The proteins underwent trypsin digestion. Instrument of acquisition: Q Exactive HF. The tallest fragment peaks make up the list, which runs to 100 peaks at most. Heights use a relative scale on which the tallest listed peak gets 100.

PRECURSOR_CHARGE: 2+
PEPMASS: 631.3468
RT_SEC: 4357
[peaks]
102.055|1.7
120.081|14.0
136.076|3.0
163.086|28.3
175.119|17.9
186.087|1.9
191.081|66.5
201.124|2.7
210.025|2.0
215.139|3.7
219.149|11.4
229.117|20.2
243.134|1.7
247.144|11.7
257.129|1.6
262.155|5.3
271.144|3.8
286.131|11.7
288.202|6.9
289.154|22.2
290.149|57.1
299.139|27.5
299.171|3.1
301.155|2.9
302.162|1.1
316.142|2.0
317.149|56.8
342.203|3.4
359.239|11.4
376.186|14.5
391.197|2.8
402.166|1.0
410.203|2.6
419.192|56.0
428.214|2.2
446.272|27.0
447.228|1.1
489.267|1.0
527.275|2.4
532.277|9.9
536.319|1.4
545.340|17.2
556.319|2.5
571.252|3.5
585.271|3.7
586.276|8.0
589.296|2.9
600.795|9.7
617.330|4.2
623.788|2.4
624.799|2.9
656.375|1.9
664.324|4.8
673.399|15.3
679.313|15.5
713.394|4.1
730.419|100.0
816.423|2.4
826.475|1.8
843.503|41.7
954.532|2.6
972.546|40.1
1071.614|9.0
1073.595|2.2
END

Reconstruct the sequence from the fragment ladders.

For precursor m/z 631.3468 and charge 2+: neutral mass 1260.679 Da.

y fragments, read from the C-terminus, starting with one water and one proton (19.018):
y1 175.119: +156.101 = R
y2 288.202: +113.083 = L/I
y3 359.239: +71.037 = A
y4 446.272: +87.033 = S
y5 545.340: +99.068 = V
y6 673.399: +128.059 = Q
y7 730.419: +57.020 = G
y8 843.503: +113.084 = L/I
y9 972.546: +129.043 = E
y10 1071.614: +99.068 = V
Subtract the last y ion from the whole peptide (MH+): 190.07 = F with the terminal +43.01

b series from the N-terminal end, starting value H+ (1.007):
b1 191.081: +190.074 = F with the terminal +43.01
b2 290.149: +99.068 = V
b3 419.192: +129.043 = E
b4 532.277: +113.085 = L/I
b5 589.296: +57.019 = G
b7 816.423: +227.127 = a gap consistent with A + R, or L/I + N, or Q + V

Match = [Carbamyl]-FVELGQVSAIR, mass (calc.) = 1260.683 Da. The steps do not tell L from I, so the letters chosen there are not shown by the ladders.

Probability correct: 0.90
Annotation:
| m/z | ion |
|---|---|
| 102.055 | immonium E |
| 120.081 | immonium F |
| 163.086 | a1 |
| 175.119 | y1 |
| 186.087 | int(GQ) |
| 191.081 | b1 |
| 201.124 | int(VE-CO) |
| 215.139 | int(EL-CO) |
| 229.117 | int(VE) |
| 243.134 | int(EL) |
| 262.155 | a2 |
| 288.202 | y2 |
| 290.149 | b2 |
| 299.171 | int(LGQ) |
| 342.203 | int(VEL) |
| 359.239 | y3 |
| 391.197 | a3 |
| 419.192 | b3 |
| 428.214 | int(ELGQ) |
| 446.272 | y4 |
| 532.277 | b4 |
| 545.340 | y5 |
| 589.296 | b5 |
| 656.375 | y6-NH3 |
| 673.399 | y6 |
| 713.394 | y7-NH3 |
| 730.419 | y7 |
| 816.423 | b7 |
| 826.475 | y8-NH3 |
| 843.503 | y8 |
| 954.532 | y9-H2O |
| 972.546 | y9 |
| 1071.614 | y10 |